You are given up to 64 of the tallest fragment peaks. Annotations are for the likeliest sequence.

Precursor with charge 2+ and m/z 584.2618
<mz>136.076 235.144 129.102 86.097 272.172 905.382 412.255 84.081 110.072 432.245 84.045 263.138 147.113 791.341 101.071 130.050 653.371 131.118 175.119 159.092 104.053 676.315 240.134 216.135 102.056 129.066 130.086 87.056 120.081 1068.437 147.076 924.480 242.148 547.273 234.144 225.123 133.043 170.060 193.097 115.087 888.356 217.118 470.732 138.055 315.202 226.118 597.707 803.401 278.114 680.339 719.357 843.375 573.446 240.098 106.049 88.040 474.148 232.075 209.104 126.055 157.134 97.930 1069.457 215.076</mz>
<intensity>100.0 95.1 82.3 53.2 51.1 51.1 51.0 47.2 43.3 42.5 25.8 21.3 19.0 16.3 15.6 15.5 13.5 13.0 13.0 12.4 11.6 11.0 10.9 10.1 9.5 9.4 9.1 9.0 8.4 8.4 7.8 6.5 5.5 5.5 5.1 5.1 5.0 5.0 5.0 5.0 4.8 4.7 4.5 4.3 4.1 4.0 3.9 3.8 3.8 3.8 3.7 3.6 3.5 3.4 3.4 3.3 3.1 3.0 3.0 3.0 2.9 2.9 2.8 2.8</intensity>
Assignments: {"y1": 147.113, "y2": 234.144, "y4": 432.245, "y5": 547.273, "y6": 676.315, "y7": 791.341, "y8": 905.382, "y9": 1068.437, "b2": 263.138, "y1-H2O": 129.102, "y1-NH3": 130.086, "y2-H2O": 216.135, "y2-NH3": 217.118, "y8-NH3": 888.356, "a2": 235.144, "internal-NDED": 474.148, "immonium E-H2O": 84.045, "immonium K-NH3": 84.081, "immonium N": 87.056, "immonium D": 88.040, "immonium E": 102.056, "immonium Y": 136.076}
Best candidate: VYNDEDPTSK, very strong, 99%
PTMs: none | Monoisotopic mass: 1166.5091 Da | Matched intensity: 57% | Backbone bonds with an ion: 8 of 9 | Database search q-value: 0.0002 | Source protein: Uncharacterized protein (NEMVEDRAFT_v1g12086, A7SKL3) | Protein positions: 31-40 | Measured neutral mass: 1166.509 Da

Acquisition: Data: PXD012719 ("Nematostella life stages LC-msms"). The sample was taken from Nematostella vectensis. Proteins were subjected to digestion with trypsin. For these measurements the instrument was Q Exactive. Processing: isotope clusters collapsed and converted to charge 1; other peaks left as measured.